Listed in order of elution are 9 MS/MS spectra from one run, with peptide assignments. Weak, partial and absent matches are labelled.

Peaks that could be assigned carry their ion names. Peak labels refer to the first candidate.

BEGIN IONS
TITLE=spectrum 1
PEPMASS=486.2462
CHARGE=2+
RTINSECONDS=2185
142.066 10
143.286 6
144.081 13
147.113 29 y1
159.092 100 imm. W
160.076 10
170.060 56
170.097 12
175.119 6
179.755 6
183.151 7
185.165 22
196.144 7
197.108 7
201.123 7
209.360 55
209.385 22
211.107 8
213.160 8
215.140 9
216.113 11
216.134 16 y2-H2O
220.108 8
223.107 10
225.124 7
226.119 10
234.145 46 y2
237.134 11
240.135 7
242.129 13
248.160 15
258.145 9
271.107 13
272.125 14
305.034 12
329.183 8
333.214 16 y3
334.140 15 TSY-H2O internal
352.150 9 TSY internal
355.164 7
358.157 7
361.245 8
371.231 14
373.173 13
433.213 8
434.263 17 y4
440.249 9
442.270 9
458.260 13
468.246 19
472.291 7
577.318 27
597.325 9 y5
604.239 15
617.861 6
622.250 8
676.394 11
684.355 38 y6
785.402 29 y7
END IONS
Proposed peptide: WTSYTVSK (confidence 0.99)
Monoisotopic mass: 970.4760 Da
Species: Homo sapiens
Specificity: one end was not made by the enzyme

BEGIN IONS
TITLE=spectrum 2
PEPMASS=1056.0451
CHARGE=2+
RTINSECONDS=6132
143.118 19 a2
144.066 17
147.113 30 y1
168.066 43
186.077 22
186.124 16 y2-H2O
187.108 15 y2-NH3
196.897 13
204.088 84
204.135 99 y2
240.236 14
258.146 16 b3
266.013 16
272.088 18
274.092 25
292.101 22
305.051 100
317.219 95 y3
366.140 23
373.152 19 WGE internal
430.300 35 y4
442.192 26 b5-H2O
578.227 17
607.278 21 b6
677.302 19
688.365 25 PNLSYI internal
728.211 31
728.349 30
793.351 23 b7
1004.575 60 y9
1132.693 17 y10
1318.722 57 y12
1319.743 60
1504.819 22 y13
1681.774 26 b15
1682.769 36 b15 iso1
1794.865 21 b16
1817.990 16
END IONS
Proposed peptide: GLSSDFWGEKPNLSYIIGK (confidence 0.99)
Monoisotopic mass: 2110.0735 Da
Species: Homo sapiens
Specificity: one end was not made by the enzyme

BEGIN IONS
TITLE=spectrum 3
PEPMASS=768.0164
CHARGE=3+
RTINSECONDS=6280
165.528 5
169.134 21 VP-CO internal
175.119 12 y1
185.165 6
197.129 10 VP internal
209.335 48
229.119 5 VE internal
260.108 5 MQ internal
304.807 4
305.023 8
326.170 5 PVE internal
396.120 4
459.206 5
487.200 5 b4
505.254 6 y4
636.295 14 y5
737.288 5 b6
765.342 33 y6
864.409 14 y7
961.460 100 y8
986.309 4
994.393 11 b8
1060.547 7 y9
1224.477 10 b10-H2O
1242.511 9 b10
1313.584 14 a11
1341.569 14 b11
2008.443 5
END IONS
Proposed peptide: DSFHLDEQFTVPVEMMQAR, carrying a sodium ion in place of a proton (+21.982 Da) at an undetermined site (confidence 0.90)
Species: Homo sapiens

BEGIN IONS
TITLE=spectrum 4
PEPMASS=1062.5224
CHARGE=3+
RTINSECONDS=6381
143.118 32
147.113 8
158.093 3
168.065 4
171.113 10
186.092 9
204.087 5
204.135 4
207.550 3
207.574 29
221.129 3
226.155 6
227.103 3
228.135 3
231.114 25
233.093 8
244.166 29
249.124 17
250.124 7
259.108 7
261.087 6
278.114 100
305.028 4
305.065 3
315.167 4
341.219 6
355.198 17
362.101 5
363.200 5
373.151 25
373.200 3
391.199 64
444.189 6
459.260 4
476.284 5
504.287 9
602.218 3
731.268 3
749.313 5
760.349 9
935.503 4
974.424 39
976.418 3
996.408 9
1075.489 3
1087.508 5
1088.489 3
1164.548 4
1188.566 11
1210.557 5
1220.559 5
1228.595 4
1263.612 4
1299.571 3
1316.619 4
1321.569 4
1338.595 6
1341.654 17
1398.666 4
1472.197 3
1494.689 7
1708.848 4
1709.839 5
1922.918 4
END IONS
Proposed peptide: no reliable match

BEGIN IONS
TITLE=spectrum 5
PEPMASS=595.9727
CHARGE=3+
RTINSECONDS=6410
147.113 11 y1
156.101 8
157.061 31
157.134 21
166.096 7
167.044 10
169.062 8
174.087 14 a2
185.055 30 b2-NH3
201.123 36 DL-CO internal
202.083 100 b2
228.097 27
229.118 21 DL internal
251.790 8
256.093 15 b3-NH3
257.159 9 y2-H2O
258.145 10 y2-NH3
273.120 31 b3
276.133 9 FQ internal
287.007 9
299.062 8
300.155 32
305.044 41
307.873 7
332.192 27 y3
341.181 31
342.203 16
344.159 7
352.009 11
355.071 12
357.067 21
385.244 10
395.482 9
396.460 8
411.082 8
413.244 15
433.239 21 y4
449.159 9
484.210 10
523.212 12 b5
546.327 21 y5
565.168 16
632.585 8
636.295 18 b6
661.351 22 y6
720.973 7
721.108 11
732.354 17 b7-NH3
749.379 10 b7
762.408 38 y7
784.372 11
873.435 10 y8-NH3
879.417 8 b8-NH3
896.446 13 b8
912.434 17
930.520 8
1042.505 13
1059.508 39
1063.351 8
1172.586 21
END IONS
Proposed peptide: SNALDIIFQTDLTGQK with a sodium ion in place of a proton (+21.982 Da); the site is not settled (confidence 0.90)
Species: Homo sapiens

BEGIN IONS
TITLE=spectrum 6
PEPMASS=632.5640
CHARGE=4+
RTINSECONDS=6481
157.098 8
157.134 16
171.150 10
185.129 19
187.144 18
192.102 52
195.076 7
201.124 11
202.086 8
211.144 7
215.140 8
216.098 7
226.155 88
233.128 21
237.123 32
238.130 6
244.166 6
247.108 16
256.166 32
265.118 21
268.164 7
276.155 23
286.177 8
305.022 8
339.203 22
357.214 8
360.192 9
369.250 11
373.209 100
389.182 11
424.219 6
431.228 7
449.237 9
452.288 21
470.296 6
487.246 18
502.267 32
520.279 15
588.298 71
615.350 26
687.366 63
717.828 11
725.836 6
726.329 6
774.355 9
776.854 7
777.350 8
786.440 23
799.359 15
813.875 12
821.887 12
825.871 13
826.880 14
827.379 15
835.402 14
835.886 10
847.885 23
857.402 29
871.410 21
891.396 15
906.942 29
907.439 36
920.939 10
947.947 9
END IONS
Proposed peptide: no confident match

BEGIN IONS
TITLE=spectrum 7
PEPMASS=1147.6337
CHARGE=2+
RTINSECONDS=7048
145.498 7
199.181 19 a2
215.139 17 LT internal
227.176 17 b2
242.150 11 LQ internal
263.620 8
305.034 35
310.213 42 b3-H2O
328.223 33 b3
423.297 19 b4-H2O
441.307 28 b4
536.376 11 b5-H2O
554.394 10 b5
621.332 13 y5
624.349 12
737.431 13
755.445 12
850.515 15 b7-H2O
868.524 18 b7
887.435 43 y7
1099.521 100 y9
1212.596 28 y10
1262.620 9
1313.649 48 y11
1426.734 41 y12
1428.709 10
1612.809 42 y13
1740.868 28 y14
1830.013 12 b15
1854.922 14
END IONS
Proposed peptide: ILTILQWLTLPDHERPSVY (confidence 0.99)
Monoisotopic mass: 2293.2471 Da
Species: Homo sapiens
Specificity: one end was not made by the enzyme

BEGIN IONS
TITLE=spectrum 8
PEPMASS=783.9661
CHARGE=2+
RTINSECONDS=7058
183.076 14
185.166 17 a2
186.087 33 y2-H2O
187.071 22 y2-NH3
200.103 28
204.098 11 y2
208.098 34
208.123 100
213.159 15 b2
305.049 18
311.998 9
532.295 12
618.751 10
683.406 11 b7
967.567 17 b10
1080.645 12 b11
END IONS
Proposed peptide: VLSALQAVQGLLVAQG (confidence 0.90)
Monoisotopic mass: 1565.9141 Da
Species: Homo sapiens
Specificity: one end was not made by the enzyme

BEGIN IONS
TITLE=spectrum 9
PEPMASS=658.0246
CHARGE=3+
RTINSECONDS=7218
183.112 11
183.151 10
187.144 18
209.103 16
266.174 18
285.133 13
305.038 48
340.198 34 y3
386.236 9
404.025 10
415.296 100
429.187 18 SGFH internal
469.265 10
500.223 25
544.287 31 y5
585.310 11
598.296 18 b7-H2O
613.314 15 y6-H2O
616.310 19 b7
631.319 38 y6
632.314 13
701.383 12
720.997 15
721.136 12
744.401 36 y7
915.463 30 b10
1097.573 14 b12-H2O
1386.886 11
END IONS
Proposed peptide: VGLSGMAIADVTLLSGFHAL (confidence 0.90)
Monoisotopic mass: 1971.0499 Da
Specificity: one end was not made by the enzyme

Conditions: Species in the dataset: Homo sapiens and Mus musculus. The study develops an improved cisterna magna sampling method that yields larger volumes of blood-free cerebrospinal fluid from individual mice. Mouse CSF from wild-type mice at 3, 6 and 12 months, including repeated sampling of the same mice, was profiled by label-free proteomics and compared with human CSF from subjects without neurological disease. 5 µl CSF digested with LysC/trypsin in deoxycholate buffer, reduced/alkylated, STAGE-tip C18 desalted; nanoLC C18 30 cm column, 200 min gradient, Q Exactive top-10 data-dependent acquisition, label-free quantification. Digest: trypsin. How were the spectra acquired? On Q Exactive, using HCD.